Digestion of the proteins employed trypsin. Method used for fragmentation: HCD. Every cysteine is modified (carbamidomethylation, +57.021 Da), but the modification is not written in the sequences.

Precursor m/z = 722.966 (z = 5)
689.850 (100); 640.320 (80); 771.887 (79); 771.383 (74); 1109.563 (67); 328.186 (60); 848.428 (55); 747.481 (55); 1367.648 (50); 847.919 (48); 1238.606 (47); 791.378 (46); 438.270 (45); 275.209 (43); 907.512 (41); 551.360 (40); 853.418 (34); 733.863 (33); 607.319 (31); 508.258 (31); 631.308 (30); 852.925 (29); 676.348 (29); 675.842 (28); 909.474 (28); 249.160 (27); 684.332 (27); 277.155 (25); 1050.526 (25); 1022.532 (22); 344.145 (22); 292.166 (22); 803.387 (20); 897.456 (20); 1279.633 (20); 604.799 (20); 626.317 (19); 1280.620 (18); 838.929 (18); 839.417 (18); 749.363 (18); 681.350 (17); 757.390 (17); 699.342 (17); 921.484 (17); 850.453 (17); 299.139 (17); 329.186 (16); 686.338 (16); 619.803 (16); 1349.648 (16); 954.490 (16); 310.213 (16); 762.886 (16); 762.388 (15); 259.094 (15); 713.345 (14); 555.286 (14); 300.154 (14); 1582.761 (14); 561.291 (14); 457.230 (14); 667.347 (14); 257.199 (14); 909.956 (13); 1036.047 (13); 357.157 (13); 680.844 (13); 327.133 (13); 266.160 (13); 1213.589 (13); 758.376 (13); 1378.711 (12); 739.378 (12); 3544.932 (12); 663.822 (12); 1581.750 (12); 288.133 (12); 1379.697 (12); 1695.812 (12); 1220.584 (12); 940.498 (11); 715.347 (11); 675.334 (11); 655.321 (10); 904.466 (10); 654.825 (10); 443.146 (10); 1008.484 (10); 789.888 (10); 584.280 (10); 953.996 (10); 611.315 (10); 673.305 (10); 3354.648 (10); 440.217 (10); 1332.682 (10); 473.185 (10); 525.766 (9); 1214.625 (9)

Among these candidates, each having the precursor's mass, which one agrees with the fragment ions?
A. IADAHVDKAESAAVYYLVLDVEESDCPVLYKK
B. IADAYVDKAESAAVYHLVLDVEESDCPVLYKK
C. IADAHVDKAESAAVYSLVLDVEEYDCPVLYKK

The answer is A, IADAHVDKAESAAVYYLVLDVEESDCPVLYKK. Count of matched b and y ions: 33 for A, 22 for B and 22 for C.

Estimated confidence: 0.99
Fragment ions: 275.209 [y2], 438.270 [y3], 551.360 [y4], 747.481 [y6], 907.512 [y7], 1022.532 [y8], 1109.563 [y9], 555.286 [y9++], 1238.606 [y10], 619.803 [y10++], 1367.648 [y11], 684.332 [y11++], 733.863 [y12++], 1581.750 [y13], 791.378 [y13++], 847.919 [y14++], 897.456 [y15++], 953.996 [y16++], 300.154 [b3], 508.258 [b5], 607.319 [b6], 850.453 [b8], 921.484 [b9], 1050.526 [b10], 525.766 [b10++], 604.799 [b12++], 1279.633 [b13], 640.320 [b13++], 1378.711 [b14], 689.850 [b14++], 771.383 [b15++], 852.925 [b16++], 909.474 [b17++], 257.199 [y2-H2O], 1220.584 [y10-H2O], 1349.648 [y11-H2O], 675.334 [y11-H2O++], 838.929 [y14-H2O++], 839.417 [y14-NH3++], 904.466 [b9-NH3], 631.308 [b13-H2O++], 680.844 [b14-H2O++], 681.350 [b14-NH3++], 762.388 [b15-H2O++], 249.160 [internal YL-CO], 259.094 [internal EE], 277.155 [internal YL], 292.166 [internal YK], 299.139 [internal YY-CO], 310.213 [internal PVL], 327.133 [internal YY], 328.186 [internal VLD], 329.186 [internal KAE], 344.145 [internal DVE], 357.157 [internal CPV], 440.217 [internal YYL], 457.230 [internal LDVE], 473.185 [internal DVEE], 762.886 [b15-H2O++ M+1], 771.887 [b15++ M+1], 954.490 [y16++ M+1], 1582.761 [y13 M+1]